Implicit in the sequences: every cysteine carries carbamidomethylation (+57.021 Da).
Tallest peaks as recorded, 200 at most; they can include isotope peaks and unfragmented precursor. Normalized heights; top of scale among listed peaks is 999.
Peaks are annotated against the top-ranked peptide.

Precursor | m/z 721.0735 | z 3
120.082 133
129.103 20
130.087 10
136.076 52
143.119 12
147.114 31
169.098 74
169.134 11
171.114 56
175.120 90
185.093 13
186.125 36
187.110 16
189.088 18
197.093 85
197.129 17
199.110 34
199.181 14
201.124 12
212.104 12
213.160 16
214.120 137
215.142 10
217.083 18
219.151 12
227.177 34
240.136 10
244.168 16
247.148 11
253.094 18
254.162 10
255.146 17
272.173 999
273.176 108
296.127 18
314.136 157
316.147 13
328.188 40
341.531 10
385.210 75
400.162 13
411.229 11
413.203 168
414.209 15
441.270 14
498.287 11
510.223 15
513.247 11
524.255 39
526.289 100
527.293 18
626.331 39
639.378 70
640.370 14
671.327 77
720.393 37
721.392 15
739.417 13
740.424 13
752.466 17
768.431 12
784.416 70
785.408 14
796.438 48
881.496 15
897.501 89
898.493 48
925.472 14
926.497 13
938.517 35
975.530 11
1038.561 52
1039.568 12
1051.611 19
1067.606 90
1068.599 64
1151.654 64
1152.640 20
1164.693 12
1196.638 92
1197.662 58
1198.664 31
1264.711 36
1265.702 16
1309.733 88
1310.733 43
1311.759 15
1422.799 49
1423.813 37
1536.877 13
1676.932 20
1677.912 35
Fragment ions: F immonium = 120.082, int GI-CO = 143.119, int GI = 171.114, y1 = 175.120, a2 = 186.125, int TD-CO = 189.088, b2-NH3 = 197.093, int PT = 199.110, int II-CO = 199.181, int NP = 212.104, int VI = 213.160, b2 = 214.120, int TD = 217.083, int II = 227.177, int HD = 253.094, y2-H2O = 254.162, y2-NH3 = 255.146, y2 = 272.173, y2 M+1 = 273.176, int PTD-H2O = 296.127, int PTD = 314.136, int DVI = 328.188, int FHD = 400.162, int PTDV = 413.203, int PTDV M+1 = 414.209, int DVII = 441.270, b5-NH3 = 510.223, int LFHD = 513.247, y4 = 524.255, int PTDVI = 526.289, int PTDVI M+1 = 527.293, int PTDVII = 639.378, y5 = 671.327, y6 = 784.416, y7 = 897.501, y9 = 1067.606, b11 = 1151.654, y10 = 1196.638, b12 = 1264.711, y11 = 1309.733, y11 M+1 = 1310.733, y12 = 1422.799, y12 M+1 = 1423.813
Assignment: VNPTDVIILEGILLFHDPR
Chance of being right: 99%
PTMs: none | Formula: C100H161N25O28 | Mass error: +2.0 ppm | Intensity explained: 74% | Bonds covered: 12 of 18 | Neutral mass: 2160.199 Da | Residues the ladder does not order: V1-N2, P3-I7, H16-D17

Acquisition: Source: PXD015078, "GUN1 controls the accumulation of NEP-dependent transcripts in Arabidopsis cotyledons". The material is from Arabidopsis thaliana. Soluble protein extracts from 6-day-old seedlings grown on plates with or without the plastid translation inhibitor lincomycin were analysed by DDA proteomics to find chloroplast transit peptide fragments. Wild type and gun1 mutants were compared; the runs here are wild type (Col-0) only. Sample details: strain: Col-0; genotype: wild type; material: seedlings (cotyledons); treatment: none (no lincomycin); time: 6 days after sowing; extract: soluble protein fraction. The proteins were cleaved with trypsin. Measured on Q Exactive.